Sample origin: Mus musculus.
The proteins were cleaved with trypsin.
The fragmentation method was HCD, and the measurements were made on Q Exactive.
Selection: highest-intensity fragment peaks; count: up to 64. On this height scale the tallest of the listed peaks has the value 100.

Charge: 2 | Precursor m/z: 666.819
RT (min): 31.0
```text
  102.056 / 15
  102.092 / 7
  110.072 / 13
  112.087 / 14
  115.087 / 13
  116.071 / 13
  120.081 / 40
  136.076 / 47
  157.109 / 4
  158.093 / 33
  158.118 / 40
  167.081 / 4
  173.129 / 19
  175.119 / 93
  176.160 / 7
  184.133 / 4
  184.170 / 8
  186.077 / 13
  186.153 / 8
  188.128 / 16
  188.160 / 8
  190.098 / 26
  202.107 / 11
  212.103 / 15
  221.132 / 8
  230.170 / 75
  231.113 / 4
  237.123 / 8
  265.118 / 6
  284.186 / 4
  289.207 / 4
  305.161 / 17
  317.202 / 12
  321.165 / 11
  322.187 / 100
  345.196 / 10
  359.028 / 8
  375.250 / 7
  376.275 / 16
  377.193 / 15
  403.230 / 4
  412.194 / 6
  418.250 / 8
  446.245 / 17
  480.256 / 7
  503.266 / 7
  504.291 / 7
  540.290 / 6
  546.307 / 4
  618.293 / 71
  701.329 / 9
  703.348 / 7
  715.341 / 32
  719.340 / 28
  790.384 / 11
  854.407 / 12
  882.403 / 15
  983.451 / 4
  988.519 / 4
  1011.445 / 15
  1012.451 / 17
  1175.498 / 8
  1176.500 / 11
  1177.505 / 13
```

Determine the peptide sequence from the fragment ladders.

Since the precursor at m/z 666.819 has charge 2+, its neutral mass is 1331.623 Da.

Here is the y series, read from the C-terminus and starting from water plus a proton (19.018):
y1 175.119: +156.101 = R
y2 322.187: +147.068 = F
y ion 715.341: +393.154 = a gap of unknown composition
Gap from the last y ion to MH+: 617.29 = a gap of unknown composition

For the b series, read from the N-terminus and start from a proton (1.007):
b1 317.202: +316.195 = S with the terminal +229.16
b2 446.245: +129.043 = E
b3 503.266: +57.021 = G
b4 618.293: +115.027 = D
b5 719.340: +101.047 = T
b6 882.403: +163.063 = Y
b7 1011.445: +129.042 = E
From the final b ion to the whole peptide (MH+ minus water): 303.18 = a gap, perhaps F + R

Spectrum assigned to [TMT6plex]-SEGDTYEFR (calc. 1331.620 Da).

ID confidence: very strong
Peak identities:
175.12 y(1)
322.19 y(2)
715.34 y(5)
317.20 b(1)
446.25 b(2)
503.27 b(3)
618.29 b(4)
719.34 b(5)
882.40 b(6)
1011.45 b(7)
157.11 y(1)-H2O
158.09 y(1)-NH3
305.16 y(2)-NH3
701.33 b(5)-H2O
289.21 a(1)
418.25 a(2)
854.41 a(6)
983.45 a(7)
237.12 internal-TY-CO
265.12 internal-TY
102.06 imm. E
112.09 imm. R-NH3
120.08 imm. F
136.08 imm. Y
230.17 whole tag
1012.45 b(7) isotope